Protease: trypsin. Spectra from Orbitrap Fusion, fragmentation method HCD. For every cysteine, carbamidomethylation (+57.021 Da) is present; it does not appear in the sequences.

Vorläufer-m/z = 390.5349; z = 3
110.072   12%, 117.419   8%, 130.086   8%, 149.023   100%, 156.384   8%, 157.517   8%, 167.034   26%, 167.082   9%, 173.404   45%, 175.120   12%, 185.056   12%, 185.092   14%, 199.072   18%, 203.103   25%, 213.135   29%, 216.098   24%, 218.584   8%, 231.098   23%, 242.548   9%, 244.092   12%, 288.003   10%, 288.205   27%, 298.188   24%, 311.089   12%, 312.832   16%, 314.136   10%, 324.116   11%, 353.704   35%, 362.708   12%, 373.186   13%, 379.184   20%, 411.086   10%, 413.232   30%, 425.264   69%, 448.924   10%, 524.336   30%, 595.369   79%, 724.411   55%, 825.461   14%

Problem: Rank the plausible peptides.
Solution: NETTEAVHLR
Confidence: 0.99

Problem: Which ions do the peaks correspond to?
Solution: 175.120 y1, 288.205 y2, 425.264 y3, 213.135 y3++, 524.336 y4, 595.369 y5, 298.188 y5++, 724.411 y6, 362.708 y6++, 825.461 y7, 413.232 y7++, 244.092 b2, 353.704 y6-H2O++, 216.098 a2, 185.092 internal TT-H2O, 203.103 internal TT, 231.098 internal ET, 110.072 imm. H

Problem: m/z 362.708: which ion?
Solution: The ion y6++ accounts for m/z 362.708: the last 6 residues (EAVHLR), charge 2+.

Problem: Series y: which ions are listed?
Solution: y1, y2, y3, y4, y5, y6 and y7.

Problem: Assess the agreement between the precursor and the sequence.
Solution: m/z (calc) = 390.5352; error = -0.7 ppm.

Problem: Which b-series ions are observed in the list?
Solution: b2.